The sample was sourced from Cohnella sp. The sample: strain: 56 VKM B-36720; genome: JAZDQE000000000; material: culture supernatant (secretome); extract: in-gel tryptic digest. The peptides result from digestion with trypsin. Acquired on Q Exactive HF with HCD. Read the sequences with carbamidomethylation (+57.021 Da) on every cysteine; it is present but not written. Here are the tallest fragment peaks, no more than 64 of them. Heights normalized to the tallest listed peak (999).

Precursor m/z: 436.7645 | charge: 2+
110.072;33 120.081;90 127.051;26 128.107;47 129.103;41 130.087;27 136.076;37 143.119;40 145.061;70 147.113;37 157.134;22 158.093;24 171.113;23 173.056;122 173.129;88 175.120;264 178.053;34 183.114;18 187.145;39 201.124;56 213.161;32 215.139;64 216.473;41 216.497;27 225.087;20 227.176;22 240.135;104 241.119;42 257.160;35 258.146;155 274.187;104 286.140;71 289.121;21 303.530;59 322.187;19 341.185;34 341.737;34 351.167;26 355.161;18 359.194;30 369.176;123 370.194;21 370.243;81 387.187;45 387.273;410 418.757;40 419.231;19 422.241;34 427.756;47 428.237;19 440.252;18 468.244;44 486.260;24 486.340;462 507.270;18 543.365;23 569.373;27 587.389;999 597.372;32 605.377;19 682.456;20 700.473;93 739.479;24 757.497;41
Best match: N[+0.9840]GLTVLVR - 99%
Mods: deamidation on N1; Share of listed intensity explained: 78%; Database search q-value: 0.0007; Observed mass: 871.514 Da; Residues the ladder does not order: none
Assignments:
175.120,y1
274.187,y2
387.273,y3
486.340,y4
587.389,y5
700.473,y6
757.497,y7
173.056,b2
286.140,b3
387.187,b4
486.260,b5
158.093,y1-NH3
257.160,y2-NH3
370.243,y3-NH3
569.373,y5-H2O
682.456,y6-H2O
341.737,y6-H2O^2
739.479,y7-H2O
369.176,b4-H2O
468.244,b5-H2O
145.061,a2
258.146,a3
359.194,a4
427.756,precursor-H2O^2
143.119,int(GL-CO)
171.113,int(GL)
173.129,int(TV-CO)
183.114,int(TV-H2O)
187.145,int(LT-CO)
201.124,int(TV)
213.161,int(VL)
215.139,int(LT)